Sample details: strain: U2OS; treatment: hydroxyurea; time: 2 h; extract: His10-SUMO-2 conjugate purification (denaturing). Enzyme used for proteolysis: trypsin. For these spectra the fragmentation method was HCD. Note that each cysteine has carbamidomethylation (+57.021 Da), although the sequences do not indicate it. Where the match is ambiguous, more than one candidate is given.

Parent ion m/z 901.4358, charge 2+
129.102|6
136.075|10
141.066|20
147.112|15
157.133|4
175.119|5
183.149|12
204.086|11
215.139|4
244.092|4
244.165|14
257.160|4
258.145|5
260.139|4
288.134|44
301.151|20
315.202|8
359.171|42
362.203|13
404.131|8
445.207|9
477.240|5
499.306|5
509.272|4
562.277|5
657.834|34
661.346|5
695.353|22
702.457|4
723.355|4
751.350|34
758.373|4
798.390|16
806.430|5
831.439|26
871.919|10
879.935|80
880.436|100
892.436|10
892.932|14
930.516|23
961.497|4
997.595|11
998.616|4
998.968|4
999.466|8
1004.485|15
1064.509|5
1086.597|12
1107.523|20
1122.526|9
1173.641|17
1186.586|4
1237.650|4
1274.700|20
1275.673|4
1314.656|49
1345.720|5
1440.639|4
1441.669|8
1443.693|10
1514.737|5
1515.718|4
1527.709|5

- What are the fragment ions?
    147.11 y(1) +K
  362.20 y(3) +SQ
  509.27 y(4) +F
  695.35 y(5) +W
  1004.49 y(8) +PPD
  1314.66 y(11) +PGR
  657.83 y(11)^2+
  1443.69 y(12) +E
  1514.74 y(13) +A
  141.07 b(1) +[+43.0058]-P
  288.13 b(2) +F
  359.17 b(3) +A
  798.39 b(7)
  1107.52 b(10) +PPD
  1527.71 b(13) +WFS
  129.10 y(1)-H2O
  257.16 y(2)-H2O
  258.15 y(2)-NH3
  260.14 a(2)
  892.44 parent-H2O^2+
  892.93 parent-NH3^2+
  445.21 internal-FAEP

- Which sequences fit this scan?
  {"[+43.0058]-PFAEPGRPPDWFSQK": 0.99}

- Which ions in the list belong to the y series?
  y1, y3, y4, y5, y8, y11, y12 and y13.

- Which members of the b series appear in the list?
  b1, b2, b3, b7, b10 and b13.

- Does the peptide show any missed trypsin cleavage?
  None.